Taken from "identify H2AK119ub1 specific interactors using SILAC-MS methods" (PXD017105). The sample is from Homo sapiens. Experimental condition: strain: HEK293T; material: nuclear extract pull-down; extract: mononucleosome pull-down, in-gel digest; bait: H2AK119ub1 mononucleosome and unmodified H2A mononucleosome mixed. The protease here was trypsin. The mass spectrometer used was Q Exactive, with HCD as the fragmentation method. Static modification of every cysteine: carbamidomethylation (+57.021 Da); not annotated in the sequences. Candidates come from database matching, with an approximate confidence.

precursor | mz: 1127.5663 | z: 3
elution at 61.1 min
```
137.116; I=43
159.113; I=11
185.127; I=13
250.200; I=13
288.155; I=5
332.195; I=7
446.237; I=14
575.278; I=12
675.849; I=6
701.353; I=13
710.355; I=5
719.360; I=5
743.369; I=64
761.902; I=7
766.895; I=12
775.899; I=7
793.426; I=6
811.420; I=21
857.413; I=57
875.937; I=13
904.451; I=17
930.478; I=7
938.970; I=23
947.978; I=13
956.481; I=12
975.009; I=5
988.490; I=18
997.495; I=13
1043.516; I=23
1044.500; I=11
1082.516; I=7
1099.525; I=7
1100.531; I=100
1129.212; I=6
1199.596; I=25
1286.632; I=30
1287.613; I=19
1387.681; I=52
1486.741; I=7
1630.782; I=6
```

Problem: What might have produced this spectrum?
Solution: LK(+8.01)TEQGGAHFSVSSLAEGSVTSVGSVNPAENFR(+10.01), probability 98%

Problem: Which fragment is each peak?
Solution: 1100.531 y10 | 743.369 y6 | 857.413 y7 | 1387.681 y13 | 1286.632 y12 | 1199.596 y11 | 1043.516 y9 | 938.970 b19-18(2+) | 811.420 b16(2+) | 988.490 b20-18(2+) | 904.451 b18(2+) | 446.237 y3 | 250.200 b2 | 997.495 b20(2+) | 875.937 b17(2+) | 947.978 b19(2+) | 185.127 y1 | 575.278 y4 | 956.481 y8 | 766.895 b15-18(2+) | 1044.500 y31(3+) | 775.899 b15(2+) | 930.478 b9 | 332.195 y2 | 1082.516 y10-18 | 1486.741 y14 | 793.426 b8 | 1630.782 y16 | 675.849 b13(2+) | 288.155 SSL internal | 719.360 b14(2+) | 710.355 b14-18(2+)